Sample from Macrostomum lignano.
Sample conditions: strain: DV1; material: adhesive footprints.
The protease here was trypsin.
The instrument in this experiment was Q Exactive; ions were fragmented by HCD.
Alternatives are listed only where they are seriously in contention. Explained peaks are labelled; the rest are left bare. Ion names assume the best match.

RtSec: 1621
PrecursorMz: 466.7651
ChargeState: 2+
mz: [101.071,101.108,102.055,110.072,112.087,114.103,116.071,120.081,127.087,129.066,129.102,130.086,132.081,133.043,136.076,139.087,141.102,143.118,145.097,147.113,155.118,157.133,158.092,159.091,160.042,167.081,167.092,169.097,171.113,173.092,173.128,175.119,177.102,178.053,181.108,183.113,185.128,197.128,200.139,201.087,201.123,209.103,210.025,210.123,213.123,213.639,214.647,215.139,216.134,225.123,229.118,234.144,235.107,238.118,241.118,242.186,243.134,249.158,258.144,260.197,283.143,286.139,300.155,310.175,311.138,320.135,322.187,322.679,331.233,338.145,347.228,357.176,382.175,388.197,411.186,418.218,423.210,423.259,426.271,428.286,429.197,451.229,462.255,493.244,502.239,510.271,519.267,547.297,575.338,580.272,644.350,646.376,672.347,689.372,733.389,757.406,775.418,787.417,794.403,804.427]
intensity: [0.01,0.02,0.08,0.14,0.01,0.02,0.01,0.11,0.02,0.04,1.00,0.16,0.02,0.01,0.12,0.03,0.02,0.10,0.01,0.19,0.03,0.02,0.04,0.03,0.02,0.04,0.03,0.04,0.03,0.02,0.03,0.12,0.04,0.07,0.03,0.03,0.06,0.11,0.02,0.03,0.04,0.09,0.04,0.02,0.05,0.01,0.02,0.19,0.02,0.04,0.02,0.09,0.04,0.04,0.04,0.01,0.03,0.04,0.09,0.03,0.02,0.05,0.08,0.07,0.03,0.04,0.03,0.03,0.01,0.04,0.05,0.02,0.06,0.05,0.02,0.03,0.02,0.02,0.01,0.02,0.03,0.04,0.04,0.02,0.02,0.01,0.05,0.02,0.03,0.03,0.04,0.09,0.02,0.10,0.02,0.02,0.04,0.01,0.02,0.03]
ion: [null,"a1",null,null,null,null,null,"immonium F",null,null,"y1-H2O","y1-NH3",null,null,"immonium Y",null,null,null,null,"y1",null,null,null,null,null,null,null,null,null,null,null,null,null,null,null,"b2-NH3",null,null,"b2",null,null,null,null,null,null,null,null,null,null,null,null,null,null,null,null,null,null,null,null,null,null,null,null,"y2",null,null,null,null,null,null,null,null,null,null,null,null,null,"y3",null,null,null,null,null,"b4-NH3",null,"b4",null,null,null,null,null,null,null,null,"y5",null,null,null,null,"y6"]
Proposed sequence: KAYFIYK
Conf.: very likely, 95%
Modified residues: none | Monoisotopic mass: 931.5167 Da | Precursor mass error: -1.2 ppm | Bond coverage: 5 of 6 | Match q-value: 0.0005 | Residues whose order the peaks leave open: Y3-F4